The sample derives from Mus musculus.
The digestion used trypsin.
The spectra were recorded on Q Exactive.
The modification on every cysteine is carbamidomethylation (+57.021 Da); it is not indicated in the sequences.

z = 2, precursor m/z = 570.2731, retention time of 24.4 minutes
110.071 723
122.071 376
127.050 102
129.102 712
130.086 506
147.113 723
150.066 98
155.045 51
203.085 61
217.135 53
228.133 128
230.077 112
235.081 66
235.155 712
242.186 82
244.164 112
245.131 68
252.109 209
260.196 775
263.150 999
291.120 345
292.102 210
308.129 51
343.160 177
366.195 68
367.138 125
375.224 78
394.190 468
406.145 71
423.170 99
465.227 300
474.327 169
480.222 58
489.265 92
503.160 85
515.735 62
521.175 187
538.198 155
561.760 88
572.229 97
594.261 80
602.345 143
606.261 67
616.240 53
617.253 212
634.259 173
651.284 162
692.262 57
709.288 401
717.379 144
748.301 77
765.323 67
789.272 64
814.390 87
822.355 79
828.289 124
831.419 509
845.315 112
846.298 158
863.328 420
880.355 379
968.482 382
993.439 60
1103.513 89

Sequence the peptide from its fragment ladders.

The 2+ precursor ion, m/z 570.2731, has neutral mass 1138.532 Da.

The y ladder begins at 19.018 (water plus a proton) and is read from the C-terminus:
y1 147.113: +128.095 = K
y2 260.196: +113.083 = L/I
y3 375.224: +115.028 = D
y4 489.265: +114.041 = N
y5 602.345: +113.080 = L/I
y6 717.379: +115.034 = D
y7 831.419: +114.040 = N
y8 968.482: +137.063 = H
What remains between the final y ion and the whole peptide (MH+)? 171.06 = a gap consistent with G + N

b ladder, starting at 1.007 for a proton, read from the N-terminus:
b? 423.170: +422.163 = residues left unassigned
b? 538.198: +115.028 = D
b? 651.284: +113.086 = L/I
b? 765.323: +114.039 = N
b? 880.355: +115.032 = D
b? 993.439: +113.084 = L/I
From the last b ion up to MH+ less water: 128.09 = K

Result: [171.06]HNDLNDLK, incomplete where a mass is shown. L = Leu or Ile.

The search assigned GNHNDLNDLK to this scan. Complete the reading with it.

171.06: GN, 171.064 by calculation
Calculated mass 1138.537 Da; observed 1138.532 Da.

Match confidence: secure, 99%
Fragment assignments: y1 at 147.113; y2 at 260.196; y3 at 375.224; y4 at 489.265; y5 at 602.345; y6 at 717.379; y7 at 831.419; y8 at 968.482; b4 at 423.170; b5 at 538.198; b6 at 651.284; b7 at 765.323; b8 at 880.355; b9 at 993.439; y1-H2O at 129.102; y1-NH3 at 130.086; y2-H2O at 242.186; y7-NH3 at 814.390; b2-NH3 at 155.045; b3-H2O at 291.120; b3-NH3 at 292.102; b4-NH3 at 406.145; b5-NH3 at 521.175; b6-NH3 at 634.259; b7-NH3 at 748.301; b8-NH3 at 863.328; parent-NH3²⁺ at 561.760; internal LN at 228.133; internal ND at 230.077; internal NH at 252.109; internal NDL at 343.160; internal HND at 367.138; internal HNDL at 480.222; imm. H at 110.071